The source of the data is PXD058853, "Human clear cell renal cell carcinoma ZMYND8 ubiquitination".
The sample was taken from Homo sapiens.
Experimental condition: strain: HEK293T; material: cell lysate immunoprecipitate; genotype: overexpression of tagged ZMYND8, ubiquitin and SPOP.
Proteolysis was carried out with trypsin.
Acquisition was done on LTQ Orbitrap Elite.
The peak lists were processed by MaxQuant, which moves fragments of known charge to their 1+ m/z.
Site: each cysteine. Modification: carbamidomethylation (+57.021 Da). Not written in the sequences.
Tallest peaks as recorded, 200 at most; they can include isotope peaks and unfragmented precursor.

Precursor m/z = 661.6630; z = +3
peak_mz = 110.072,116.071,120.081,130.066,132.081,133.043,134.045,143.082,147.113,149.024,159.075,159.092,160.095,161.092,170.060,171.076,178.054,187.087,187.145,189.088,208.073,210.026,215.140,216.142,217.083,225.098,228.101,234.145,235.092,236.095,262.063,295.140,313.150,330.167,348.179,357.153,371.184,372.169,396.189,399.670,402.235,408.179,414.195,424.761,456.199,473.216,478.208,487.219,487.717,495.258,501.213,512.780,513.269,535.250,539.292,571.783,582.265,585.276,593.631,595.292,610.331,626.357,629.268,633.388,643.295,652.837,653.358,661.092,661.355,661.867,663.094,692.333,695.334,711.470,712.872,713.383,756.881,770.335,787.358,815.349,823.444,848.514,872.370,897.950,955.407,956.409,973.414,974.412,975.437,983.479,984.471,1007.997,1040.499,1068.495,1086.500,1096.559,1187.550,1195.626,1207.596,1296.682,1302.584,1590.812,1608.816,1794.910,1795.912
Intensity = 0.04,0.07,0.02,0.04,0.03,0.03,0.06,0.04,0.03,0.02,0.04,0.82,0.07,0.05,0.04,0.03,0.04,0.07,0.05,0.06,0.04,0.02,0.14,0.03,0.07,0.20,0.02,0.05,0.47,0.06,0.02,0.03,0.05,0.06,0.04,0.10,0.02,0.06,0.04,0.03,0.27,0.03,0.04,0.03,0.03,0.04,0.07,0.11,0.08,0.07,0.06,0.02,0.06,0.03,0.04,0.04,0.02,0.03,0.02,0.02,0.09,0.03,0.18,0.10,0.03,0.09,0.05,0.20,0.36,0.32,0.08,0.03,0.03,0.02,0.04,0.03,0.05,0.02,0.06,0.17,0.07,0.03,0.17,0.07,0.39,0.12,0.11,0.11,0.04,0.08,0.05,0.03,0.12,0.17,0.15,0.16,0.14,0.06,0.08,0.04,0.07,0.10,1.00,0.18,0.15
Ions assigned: 147.113: y1+ | 234.145: y2+ | 402.235: y4+ | 539.292: y5+ | 610.331: y6+ | 823.444: y8+ | 983.479: y9+ | 1096.559: y10+ | 1195.626: y11+ | 1296.682: y12+ | 712.872: y13++ | 1608.816: y15+ | 1794.910: y16+ | 897.950: y16++ | 189.088: b2+ | 1590.812: y15-H2O+ | 171.076: b2-H2O+ | 357.153: b3-H2O+ | 161.092: a2+ | 159.075: internal AS | 295.140: internal PSQ-H2O | 313.150: internal PSQ | 513.269: internal PSQTV | 110.072: imm H | 133.043: imm C(cam) | 159.092: imm W | 160.095: imm W 13C | 1795.912: y16+ 13C
Possible identities:
- STWPSQTVICNVAHPASK - 0.99
Modified residues: only the fixed ones
Intensity explained: 38%
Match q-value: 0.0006
Precursor neutral mass: 1981.967 Da
Termini: one end was not made by the enzyme